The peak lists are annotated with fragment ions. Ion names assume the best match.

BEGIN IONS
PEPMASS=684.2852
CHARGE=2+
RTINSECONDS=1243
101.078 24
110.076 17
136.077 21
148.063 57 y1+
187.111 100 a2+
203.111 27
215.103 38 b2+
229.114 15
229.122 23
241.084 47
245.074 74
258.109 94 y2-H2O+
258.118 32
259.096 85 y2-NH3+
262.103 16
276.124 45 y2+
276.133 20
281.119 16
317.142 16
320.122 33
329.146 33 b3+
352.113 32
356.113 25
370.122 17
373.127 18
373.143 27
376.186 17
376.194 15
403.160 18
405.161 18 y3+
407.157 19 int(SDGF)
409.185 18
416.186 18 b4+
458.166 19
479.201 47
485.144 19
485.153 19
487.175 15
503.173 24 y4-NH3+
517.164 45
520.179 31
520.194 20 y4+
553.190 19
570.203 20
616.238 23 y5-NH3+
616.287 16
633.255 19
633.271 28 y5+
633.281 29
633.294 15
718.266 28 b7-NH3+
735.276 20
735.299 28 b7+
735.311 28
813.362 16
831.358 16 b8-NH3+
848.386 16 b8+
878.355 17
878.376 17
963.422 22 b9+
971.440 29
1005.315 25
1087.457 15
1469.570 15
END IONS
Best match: DVNSDGFLDEQE (very strong, 99%)
Modifications: none
Molecular formula: C56H82N14O26
Precursor error: +2.5 ppm
Cleavages seen: 8 of 11
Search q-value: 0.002
Protein: Nucleobindin-2 (NUCB2, P80303)
Residues: 254-265
Organism: Homo sapiens
Residues whose order the peaks leave open: D1-V2, D5-F7

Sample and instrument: Organism(s): Homo sapiens. Experimental condition: run type: fraction series; strain: IHW09084; material: HLA-homozygous B lymphoblastoid cells; medium: RPMI with 15% fetal bovine serum and sodium pyruvate; extract: HLA-DQ-bound peptides (SPVL3 antibody affinity eluate); fraction: RP-HPLC fraction 20. No digest: the peptides were measured without adding a protease. Measurements were performed with TripleTOF 5600 as the instrument.